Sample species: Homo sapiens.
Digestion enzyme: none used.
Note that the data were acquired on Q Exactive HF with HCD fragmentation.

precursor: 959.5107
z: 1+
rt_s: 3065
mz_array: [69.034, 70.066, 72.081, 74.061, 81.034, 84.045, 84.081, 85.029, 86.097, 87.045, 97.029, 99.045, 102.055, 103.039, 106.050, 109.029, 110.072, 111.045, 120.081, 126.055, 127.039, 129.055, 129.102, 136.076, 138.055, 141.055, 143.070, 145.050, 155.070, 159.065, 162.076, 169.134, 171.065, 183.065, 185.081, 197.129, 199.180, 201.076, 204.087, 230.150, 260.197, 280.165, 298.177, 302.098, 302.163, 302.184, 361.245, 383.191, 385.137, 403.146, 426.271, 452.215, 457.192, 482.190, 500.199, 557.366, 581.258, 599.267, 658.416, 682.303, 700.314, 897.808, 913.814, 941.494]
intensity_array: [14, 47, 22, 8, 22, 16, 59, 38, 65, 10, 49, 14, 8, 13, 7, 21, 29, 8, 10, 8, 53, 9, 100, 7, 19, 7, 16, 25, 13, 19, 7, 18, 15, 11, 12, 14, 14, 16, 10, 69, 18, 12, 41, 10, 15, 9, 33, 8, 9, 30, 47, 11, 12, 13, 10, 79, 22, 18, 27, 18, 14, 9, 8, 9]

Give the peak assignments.
y2 +KL = 260.20, y3 +T = 361.25, y5 +PV = 557.37, y6 +T = 658.42, b3 +GED = 302.10, b4 +T = 403.15, b5 +P = 500.20, b6 +V = 599.27, b7 +T = 700.31, b4-H2O = 385.14, b5-H2O = 482.19, b6-H2O = 581.26, b7-H2O = 682.30, precursor-H2O = 941.49, internal-TPV-H2O = 280.17, internal-TPV = 298.18, internal-PVTK = 426.27, P immonium = 70.07, V immonium = 72.08, T immonium = 74.06, E-H2O immonium = 84.05, K-NH3 immonium = 84.08, L/I immonium = 86.10, E immonium = 102.06

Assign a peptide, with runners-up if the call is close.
{"GEDTPVTKL": "99%"}

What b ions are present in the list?
b3, b4, b5, b6 and b7.

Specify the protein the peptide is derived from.
DENN domain-containing protein 5A (DENND5A, Q6IQ26), residues 180 to 188.